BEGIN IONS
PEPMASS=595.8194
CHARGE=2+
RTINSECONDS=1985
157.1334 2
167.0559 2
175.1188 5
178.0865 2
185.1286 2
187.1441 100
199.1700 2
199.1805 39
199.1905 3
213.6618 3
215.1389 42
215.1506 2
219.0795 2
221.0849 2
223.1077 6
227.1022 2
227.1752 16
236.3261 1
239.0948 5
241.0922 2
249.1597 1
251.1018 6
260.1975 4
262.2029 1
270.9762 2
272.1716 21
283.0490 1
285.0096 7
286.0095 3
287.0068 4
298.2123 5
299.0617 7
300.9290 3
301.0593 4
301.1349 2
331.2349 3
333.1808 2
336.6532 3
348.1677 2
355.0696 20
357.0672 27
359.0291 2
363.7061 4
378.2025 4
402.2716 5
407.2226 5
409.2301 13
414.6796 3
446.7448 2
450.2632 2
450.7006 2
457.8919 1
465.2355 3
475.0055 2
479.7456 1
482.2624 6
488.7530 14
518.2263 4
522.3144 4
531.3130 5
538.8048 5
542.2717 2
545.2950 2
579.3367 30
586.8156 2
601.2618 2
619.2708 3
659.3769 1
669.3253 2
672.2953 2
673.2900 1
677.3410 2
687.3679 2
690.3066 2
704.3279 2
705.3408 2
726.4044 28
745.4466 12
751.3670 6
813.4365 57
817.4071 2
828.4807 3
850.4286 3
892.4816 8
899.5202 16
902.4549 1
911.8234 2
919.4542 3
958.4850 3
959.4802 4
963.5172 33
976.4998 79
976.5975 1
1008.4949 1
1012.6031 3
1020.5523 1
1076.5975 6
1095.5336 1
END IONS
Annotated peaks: 175.1188 is y1 | 272.1716 is y2 | 409.2301 is y3 | 522.3144 is y4 | 579.3367 is y5 | 726.4044 is y6 | 363.7061 is y6^2+ | 813.4365 is y7 | 407.2226 is y7^2+ | 976.4998 is y8 | 488.7530 is y8^2+ | 545.2950 is y9^2+ | 215.1389 is b2 | 378.2025 is b3 | 465.2355 is b4 | 669.3253 is b6 | 958.4850 is y8-H2O | 959.4802 is y8-NH3 | 479.7456 is y8-H2O^2+ | 187.1441 is a2 | 586.8156 is precursor-H2O^2+ | 223.1077 is internal YS-CO | 251.1018 is internal YS
Match: TLYSFGLHPR
Confidence: 99%
PTMs: none | Explained intensity: 55% | Bonds covered: 9 of 9 | Neutral mass: 1189.624 Da

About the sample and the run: Experimental condition: organism: Botrytis cinerea; strain: B05.10; material: mycelium; genotype: wild type; medium: YEPD; extract: anti-lactyllysine enriched tryptic peptides. Digest: trypsin. The measurements used Q Exactive HF as the mass spectrometer and HCD for fragmentation.